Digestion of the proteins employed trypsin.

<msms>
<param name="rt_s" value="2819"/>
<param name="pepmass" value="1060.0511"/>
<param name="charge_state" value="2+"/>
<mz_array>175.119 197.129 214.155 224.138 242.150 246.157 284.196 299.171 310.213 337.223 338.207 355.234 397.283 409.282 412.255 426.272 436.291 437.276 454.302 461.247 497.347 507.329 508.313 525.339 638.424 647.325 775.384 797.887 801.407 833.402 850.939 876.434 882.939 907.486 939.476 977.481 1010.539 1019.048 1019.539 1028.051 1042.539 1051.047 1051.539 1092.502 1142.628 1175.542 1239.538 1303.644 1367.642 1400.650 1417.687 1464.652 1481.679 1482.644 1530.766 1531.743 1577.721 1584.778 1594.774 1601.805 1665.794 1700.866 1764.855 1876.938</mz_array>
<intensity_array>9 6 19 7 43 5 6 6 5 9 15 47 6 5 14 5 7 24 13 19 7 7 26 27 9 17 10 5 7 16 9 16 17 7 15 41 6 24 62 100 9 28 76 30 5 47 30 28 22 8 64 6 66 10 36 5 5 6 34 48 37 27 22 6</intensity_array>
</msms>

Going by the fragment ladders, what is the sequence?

Since the precursor at m/z 1060.0511 has charge 2+, its neutral mass is 2118.088 Da.

Start at 19.018 (water plus a proton) and follow the y series from the C-terminus:
y1 175.119: +156.101 = R
y2 246.157: +71.038 = A
y4 461.247: +215.090 = perhaps N + T, or Q + S (order unknown)
y5 647.325: +186.078 = W
y6 775.384: +128.059 = Q
y7 876.434: +101.050 = T
y8 977.481: +101.047 = T
y9 1092.502: +115.021 = D
y10 1239.538: +147.036 = M(+15.99)
y11 1367.642: +128.104 = K
y12 1481.679: +114.037 = N
y13 1594.774: +113.095 = L/I
y14 1665.794: +71.020 = A
y15 1764.855: +99.061 = V
MH+ - last y ion: 354.24 = an open gap

Starting from a proton (1.007), the b series reads from the N-terminus:
b2 242.150: +241.143 = perhaps L/I + Q (order unknown)
b3 355.234: +113.084 = L/I
b4 454.302: +99.068 = V
b5 525.339: +71.037 = A
b6 638.424: +113.085 = L/I
b? 1142.628: +504.204 = an open gap

Putting the steps together: {241.143}LVALNKM(+15.99)DTTQW{215.090}AR. This is not a full sequence. Read L as L or I.

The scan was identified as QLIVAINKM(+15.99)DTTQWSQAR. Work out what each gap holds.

- QL: calculated 241.143, observed 241.143
- SQ: calculated 215.091, observed 215.090
Whole peptide: calculated 2118.089 Da, measured 2118.088.

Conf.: 99%
Peak identities: y1 = 175.119 | a2 = 214.155 | b2-H2O = 224.138 | b2 = 242.150 | y2 = 246.157 | IVA internal = 284.196 | AIN internal = 299.171 | b3-H2O = 337.223 | b3-NH3 = 338.207 | b3 = 355.234 | LIVA internal = 397.283 | b4-H2O = 436.291 | b4-NH3 = 437.276 | b4 = 454.302 | y4 = 461.247 | a5 = 497.347 | b5-H2O = 507.329 | b5-NH3 = 508.313 | b5 = 525.339 | b6 = 638.424 | y5 = 647.325 | y6 = 775.384 | y13++ = 797.887 | y14-CH4SO++ = 801.407 | y14++ = 833.402 | y15-CH4SO++ = 850.939 | y7 = 876.434 | y15++ = 882.939 | y16-CH4SO++ = 907.486 | y16++ = 939.476 | y8 = 977.481 | prec-CH4SO++ = 1028.051 | prec-H2O++ = 1051.047 | prec-NH3++ = 1051.539 | y9 = 1092.502 | b10 = 1142.628 | y10-CH4SO = 1175.542 | y10 = 1239.538 | y11-CH4SO = 1303.644 | y11 = 1367.642 | y12-CH4SO = 1417.687 | y12-NH3 = 1464.652 | y12 = 1481.679 | y13-CH4SO = 1530.766 | y13-NH3 = 1577.721 | y13 = 1594.774 | y14-CH4SO = 1601.805 | y14 = 1665.794 | y15-CH4SO = 1700.866 | y15 = 1764.855